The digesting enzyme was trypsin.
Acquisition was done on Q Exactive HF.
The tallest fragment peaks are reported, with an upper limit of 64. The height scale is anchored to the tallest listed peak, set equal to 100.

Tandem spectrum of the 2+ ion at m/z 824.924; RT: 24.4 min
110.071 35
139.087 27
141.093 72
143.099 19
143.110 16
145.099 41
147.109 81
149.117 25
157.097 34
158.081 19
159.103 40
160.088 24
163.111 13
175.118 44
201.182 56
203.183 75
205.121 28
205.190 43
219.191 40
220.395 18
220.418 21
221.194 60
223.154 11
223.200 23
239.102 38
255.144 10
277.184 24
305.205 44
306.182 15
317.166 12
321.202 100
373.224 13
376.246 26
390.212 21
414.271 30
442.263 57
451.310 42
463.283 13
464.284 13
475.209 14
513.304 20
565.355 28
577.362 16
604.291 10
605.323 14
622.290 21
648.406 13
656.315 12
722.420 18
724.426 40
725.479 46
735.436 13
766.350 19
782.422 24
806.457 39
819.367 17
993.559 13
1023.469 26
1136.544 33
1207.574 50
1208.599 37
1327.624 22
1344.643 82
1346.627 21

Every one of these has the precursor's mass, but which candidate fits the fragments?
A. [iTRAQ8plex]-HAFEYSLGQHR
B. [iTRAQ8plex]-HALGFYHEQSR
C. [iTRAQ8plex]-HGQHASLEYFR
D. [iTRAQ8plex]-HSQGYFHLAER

Select B ([iTRAQ8plex]-HALGFYHEQSR). The b and y ion matches total 7 for A, 11 for B, 4 for C and 4 for D.

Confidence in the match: fairly confident
Other possibilities: [iTRAQ8plex]-HAIGFYHEQSR (doubtful)
Fragment matches (top candidate):
442.26 → b1
1207.57 → y10
175.12 → y1
110.07 → imm H
1136.54 → y9
414.27 → a1
1023.47 → y8
390.21 → y3
513.30 → b2
819.37 → y6
475.21 → y7-NH3²⁺
993.56 → b6
656.32 → y5
604.29 → y10²⁺